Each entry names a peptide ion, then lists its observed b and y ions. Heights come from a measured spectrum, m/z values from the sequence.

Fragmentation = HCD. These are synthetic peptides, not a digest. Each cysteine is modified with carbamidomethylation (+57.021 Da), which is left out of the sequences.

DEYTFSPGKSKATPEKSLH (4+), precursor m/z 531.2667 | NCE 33
156.077	100	y1
245.077	56	b2
269.161	6	y2
355.695	20	y6²⁺
356.193	14	y3
406.219	3	y7²⁺
408.140	4	b3
409.235	1	y11³⁺
441.738	2	y8²⁺
460.593	30	y13³⁺
484.288	6	y4
489.604	23	y14³⁺
509.188	1	b4
538.626	13	y15³⁺
549.301	3	y10²⁺
572.309	21	y16³⁺
613.349	6	y11²⁺
626.663	23	y17³⁺
641.859	7	y12²⁺
690.386	47	y13²⁺
710.383	21	y6
733.902	27	y14²⁺
807.436	17	y15²⁺
811.431	4	y7
857.960	7	y16²⁺
882.468	3	y8
1097.595	1	y10

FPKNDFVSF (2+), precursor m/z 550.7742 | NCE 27
166.086	44	y1
245.128	3	b2
253.118	100	y2
301.650	1	b5²⁺
352.187	2	y3
373.223	2	b3
375.184	7	b6²⁺
424.719	4	b7²⁺
468.235	11	b8²⁺
477.240	10	y8²⁺
487.266	1	b4
499.255	1	y4
602.293	8	b5
749.362	32	b6
848.430	77	b7
856.420	5	y7
935.462	20	b8
953.473	7	y8

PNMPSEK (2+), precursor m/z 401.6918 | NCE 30
147.113	18	y1
212.103	69	b2
230.624	3	y4²⁺
276.155	10	y2
343.143	18	b3
363.187	14	y3
440.196	1	b4
460.240	100	y4
527.228	2	b5
591.281	38	y5
656.271	2	b6
705.324	61	y6

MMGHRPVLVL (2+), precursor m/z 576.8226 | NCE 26
132.102	11	y1
231.170	17	y2
263.088	6	b2
320.110	3	b3
405.199	15	b7²⁺
445.782	8	y8²⁺
457.169	2	b4
461.741	75	b8²⁺
511.275	100	b9²⁺
540.376	3	y5
613.270	8	b5
696.477	6	y6
809.391	9	b7
833.536	3	y7
890.557	29	y8
922.475	46	b8
1021.543	19	b9

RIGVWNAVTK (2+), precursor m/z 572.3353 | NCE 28
147.113	45	y1
248.160	80	y2
347.229	10	y3
363.706	12	b6²⁺
399.224	24	b7²⁺
418.266	5	y4
426.282	8	b4
499.283	18	b9²⁺
612.362	9	b5
726.405	32	b6
797.442	66	b7
896.510	100	b8
997.558	33	b9

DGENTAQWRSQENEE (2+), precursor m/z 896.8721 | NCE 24
148.060	5	y1
173.056	5	b2
277.103	20	y2
302.098	21	b3
391.146	42	y3
416.141	20	b4
517.189	41	b5
520.189	22	y4
588.226	43	b6
637.281	3	b11²⁺
648.247	10	y5
689.305	3	y11²⁺
701.803	16	b12²⁺
716.285	33	b7
735.279	23	y6
746.327	19	y12²⁺
758.824	31	b13²⁺
810.848	5	y13²⁺
823.346	100	b14²⁺
839.359	4	y14²⁺
891.380	80	y7
902.364	26	b8
1058.465	58	b9
1077.460	93	y8
1145.497	13	b10
1205.518	50	y9
1273.556	31	b11
1276.555	32	y10
1377.603	15	y11
1402.598	21	b12
1516.641	5	b13

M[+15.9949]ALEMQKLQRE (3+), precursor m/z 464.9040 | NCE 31
148.060	64	y1
219.080	19	b2
273.156	5	y4²⁺
304.162	11	y2
332.164	10	b3
337.203	13	y5²⁺
401.233	12	y6²⁺
432.220	61	y3
461.206	4	b4
466.753	43	y7²⁺
531.274	54	y8²⁺
545.304	100	y4
587.816	64	y9²⁺
623.335	72	y10²⁺
673.399	41	y5
801.458	15	y6
932.498	8	y7
1061.541	4	y8

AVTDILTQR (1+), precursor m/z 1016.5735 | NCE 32
171.113	8	b2
175.119	31	y1
303.178	6	y2
387.187	39	b4
404.225	6	y3
500.271	31	b5
517.309	9	y4
613.356	9	b6
630.393	100	y5
745.420	5	y6